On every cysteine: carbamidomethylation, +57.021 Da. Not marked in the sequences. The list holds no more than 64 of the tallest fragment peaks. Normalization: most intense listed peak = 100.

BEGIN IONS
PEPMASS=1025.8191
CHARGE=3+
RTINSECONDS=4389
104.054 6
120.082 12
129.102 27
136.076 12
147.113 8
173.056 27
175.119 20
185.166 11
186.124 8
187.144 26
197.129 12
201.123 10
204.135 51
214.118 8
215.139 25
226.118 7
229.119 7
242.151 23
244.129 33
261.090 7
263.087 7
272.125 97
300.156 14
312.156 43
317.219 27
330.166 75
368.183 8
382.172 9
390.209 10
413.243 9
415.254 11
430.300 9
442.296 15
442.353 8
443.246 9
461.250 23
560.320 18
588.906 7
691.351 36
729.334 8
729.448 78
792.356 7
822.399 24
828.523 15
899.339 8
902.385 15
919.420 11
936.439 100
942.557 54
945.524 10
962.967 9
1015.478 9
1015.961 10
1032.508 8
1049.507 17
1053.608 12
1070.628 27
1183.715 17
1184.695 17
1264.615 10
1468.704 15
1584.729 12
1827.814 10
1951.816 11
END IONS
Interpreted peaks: 175.119: y1 +R; 390.209: y4 +SGA; 461.250: y5 +A; 560.320: y6 +V; 691.351: y7 +M; 822.399: y8 +M; 936.439: y9 +N; 1049.507: y10 +I; 1264.615: y12 +NT; 1468.704: y14 +GF; 792.356: y15++ +D; 215.139: b2 +LT; 330.166: b3 +D; 443.246: b4 +L; 919.420: y9-NH3; 1032.508: y10-NH3; 197.129: b2-H2O; 312.156: b3-H2O; 187.144: a2; 415.254: a4; 104.054: M immonium; 120.082: F immonium
Peptide matches:
1) LTDLMMETLSNDKDGFNTINMMVASGAR	99%
Modifications: none
Elemental formula: C127H211N35O45S4
Calculated monoisotopic mass: 3074.4181 Da
Error: +5.6 ppm
Share of listed intensity explained: 40%
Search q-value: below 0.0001
Protein: DNA-directed RNA polymerase subunit beta' (rpoC, A0AAE6M8H3)
Location: 671-698
Residues whose order the peaks leave open: L1-T2, M5-K13, G15-F16, N17-T18, S25-A27

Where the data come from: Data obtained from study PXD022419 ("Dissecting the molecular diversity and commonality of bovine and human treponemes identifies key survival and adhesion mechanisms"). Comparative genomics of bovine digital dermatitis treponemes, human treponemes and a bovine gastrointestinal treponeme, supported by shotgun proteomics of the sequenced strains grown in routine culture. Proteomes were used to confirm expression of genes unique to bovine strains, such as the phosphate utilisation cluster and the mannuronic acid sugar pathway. Recorded for this sample: material: cell pellet. The digest was prepared with trypsin. Spectrometer: Q Exactive.